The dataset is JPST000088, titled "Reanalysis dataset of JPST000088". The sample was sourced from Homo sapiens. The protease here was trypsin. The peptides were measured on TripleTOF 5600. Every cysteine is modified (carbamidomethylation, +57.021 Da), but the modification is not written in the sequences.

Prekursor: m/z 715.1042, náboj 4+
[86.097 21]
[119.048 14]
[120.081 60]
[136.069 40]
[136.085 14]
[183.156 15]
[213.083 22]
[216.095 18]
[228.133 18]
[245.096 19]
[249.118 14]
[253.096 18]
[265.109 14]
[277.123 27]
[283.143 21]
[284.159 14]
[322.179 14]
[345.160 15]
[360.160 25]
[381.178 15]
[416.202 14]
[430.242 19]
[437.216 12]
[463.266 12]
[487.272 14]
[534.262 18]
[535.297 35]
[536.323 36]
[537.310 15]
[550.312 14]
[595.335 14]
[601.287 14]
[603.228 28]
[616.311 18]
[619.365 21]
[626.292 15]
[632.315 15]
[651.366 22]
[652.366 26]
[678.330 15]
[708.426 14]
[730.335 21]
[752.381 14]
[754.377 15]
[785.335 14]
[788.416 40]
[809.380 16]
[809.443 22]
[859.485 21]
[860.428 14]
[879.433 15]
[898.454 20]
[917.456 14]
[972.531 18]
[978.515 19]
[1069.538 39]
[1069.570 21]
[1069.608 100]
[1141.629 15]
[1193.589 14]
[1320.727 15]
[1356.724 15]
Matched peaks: 536.323 is y4; 788.416 is y6 +HD; 972.531 is y8 +LA; 1069.570 is y9 +P; 535.297 is y9^2+; 601.287 is b5; 785.335 is b7-H2O; 898.454 is b8-H2O; 360.160 is int. PDF; 437.216 is int. LAHD; 86.097 is imm L/I; 120.081 is imm F
Best match: LPDFQDSIFEYFNTAPLAHDLTFR
Estimated confidence: 60%
Other contenders: n/a